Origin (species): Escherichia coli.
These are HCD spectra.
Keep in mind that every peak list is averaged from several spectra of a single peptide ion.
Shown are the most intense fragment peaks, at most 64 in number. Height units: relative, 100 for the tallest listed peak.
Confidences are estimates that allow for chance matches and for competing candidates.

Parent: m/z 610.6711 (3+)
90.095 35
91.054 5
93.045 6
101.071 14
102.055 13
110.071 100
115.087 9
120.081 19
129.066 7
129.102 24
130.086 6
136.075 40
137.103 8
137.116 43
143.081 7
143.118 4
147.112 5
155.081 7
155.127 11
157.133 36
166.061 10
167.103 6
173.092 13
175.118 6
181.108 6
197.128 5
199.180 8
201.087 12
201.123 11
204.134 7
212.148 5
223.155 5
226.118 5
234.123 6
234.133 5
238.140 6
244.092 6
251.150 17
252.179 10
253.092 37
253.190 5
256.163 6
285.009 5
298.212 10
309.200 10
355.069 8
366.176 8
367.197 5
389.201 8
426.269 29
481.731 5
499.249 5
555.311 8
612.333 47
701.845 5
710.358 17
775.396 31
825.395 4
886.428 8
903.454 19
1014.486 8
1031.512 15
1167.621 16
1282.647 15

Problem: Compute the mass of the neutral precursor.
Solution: The calculation (m/z − 1.00728) × 3 returns 1828.991 Da.

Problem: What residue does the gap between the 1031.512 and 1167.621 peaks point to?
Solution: Gap 136.109: lysine (K) with a heavy SILAC label, residue mass 136.109.

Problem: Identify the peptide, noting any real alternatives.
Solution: IAIIHDK[Label:13C(6)15N(2)]QQYGEGLAR[Label:13C(6)15N(4)]
ID confidence: 99%
Alternative assignments: nothing close

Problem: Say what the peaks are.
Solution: 256.16 = y2; 426.27 = y4; 555.31 = y5; 612.33 = y6; 775.40 = y7; 903.45 = y8; 1031.51 = y9; 1167.62 = y10; 1282.65 = y11; 710.36 = y12++; 298.21 = b3; 886.43 = y8-NH3; 1014.49 = y9-NH3; 701.85 = y12-NH3++; 157.13 = a2; 223.16 = IH-CO internal; 244.09 = GEG internal; 251.15 = IH internal; 253.09 = HD internal; 366.18 = IHD internal; 389.20 = HDK[Label:13C(6)15N(2)] internal; 101.07 = immonium Q; 102.06 = immonium E; 110.07 = immonium H; 136.08 = immonium Y